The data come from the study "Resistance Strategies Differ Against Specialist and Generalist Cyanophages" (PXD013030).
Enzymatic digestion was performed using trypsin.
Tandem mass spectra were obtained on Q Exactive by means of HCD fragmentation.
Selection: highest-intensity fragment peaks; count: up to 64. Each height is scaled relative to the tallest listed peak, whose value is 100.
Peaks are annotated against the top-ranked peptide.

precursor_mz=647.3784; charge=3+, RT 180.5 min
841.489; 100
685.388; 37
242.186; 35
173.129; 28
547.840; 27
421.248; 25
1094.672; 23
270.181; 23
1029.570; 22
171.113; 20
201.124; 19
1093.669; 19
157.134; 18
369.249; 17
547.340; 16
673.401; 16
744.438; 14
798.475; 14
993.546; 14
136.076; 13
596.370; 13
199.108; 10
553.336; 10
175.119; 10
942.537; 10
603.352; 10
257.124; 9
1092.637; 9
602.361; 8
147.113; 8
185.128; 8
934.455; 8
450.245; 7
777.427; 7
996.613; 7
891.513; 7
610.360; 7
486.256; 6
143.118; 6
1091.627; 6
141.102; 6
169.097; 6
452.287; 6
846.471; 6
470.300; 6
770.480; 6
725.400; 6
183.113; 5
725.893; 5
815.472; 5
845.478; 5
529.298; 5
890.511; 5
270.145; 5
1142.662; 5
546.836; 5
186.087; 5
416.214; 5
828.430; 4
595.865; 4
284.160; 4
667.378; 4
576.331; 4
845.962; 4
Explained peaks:
ion	m/z
PA-CO internal	141.102
GI-CO internal	143.118
PA internal	169.097
GI internal	171.113
VT-CO internal	173.129
y1	175.119
VT-H2O internal	183.113
TP internal	199.108
VT internal	201.124
a2	242.186
TPA internal	270.145
b2	270.181
b3	369.249
y8²⁺	421.248
b4-H2O	452.287
b4	470.300
b5-H2O	553.336
y5	602.361
b6-H2O	610.360
b7-H2O	667.378
y6	673.401
b7	685.388
y7	744.438
a8	770.480
b8	798.475
y8	841.489
y9	942.537
y10	1029.570
y11	1142.662
Possible peptides: {"(cam)-VIVTTGGILSTPAASNLIR": "more likely than not"}